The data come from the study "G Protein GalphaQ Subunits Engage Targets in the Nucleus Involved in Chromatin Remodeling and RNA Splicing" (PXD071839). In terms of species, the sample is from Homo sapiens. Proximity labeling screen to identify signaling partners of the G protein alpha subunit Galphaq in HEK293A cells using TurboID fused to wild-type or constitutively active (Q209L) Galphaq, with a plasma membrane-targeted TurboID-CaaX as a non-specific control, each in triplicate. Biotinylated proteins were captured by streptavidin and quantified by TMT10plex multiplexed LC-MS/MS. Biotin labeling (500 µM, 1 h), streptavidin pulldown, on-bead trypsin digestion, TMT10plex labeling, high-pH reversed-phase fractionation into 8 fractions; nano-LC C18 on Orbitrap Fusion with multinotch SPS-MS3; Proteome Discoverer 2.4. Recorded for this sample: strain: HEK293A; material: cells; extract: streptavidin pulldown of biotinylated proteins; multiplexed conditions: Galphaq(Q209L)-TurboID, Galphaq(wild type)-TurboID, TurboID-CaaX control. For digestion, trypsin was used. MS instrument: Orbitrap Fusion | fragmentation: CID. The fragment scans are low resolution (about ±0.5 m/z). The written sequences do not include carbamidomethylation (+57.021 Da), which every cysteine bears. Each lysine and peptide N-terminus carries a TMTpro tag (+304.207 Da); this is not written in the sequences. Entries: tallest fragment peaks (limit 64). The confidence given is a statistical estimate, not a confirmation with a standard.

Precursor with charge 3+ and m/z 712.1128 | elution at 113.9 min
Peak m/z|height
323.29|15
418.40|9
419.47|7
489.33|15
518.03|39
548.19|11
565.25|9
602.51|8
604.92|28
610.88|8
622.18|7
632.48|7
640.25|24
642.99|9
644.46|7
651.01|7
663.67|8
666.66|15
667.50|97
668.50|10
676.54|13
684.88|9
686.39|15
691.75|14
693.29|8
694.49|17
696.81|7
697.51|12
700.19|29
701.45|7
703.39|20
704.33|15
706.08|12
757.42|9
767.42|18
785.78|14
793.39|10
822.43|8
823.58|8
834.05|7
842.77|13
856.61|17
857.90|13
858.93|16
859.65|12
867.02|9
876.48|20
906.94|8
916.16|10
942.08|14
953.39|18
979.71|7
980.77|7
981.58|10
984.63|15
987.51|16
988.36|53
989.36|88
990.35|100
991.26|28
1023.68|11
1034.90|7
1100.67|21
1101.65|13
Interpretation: LAIKPFYQNK
Assignment confidence: confident
Next best: n/a
Mods: only the fixed ones; Chemical formula: C83[13C]21H167N17[15N]6O23; Monoisotopic mass: 2133.3132 Da; Precursor error: +1.6 ppm; Matched intensity: 22%; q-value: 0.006; From protein: Protein SCAF11 (SCAF11, Q99590); Position in protein: 1389-1398; Species: Homo sapiens; Measured neutral mass: 2133.317 Da; Residues whose order the peaks leave open: P5-F6
Fragment annotation: 518.03 [b4(2+)], 640.25 [b6(2+)], 1100.67 [y6], 767.42 [y7(2+)], 856.61 [y4], 858.93 [y9(2+)], 489.33 [b2], 785.78 [b8(2+)], 1101.65 [y6 isotope], 842.77 [b9(2+)], 676.54 [y3-NH3], 418.40 [b1], 565.25 [y2], 693.29 [y3], 602.51 [b3], 823.58 [y8(2+)], 1034.90 [b4]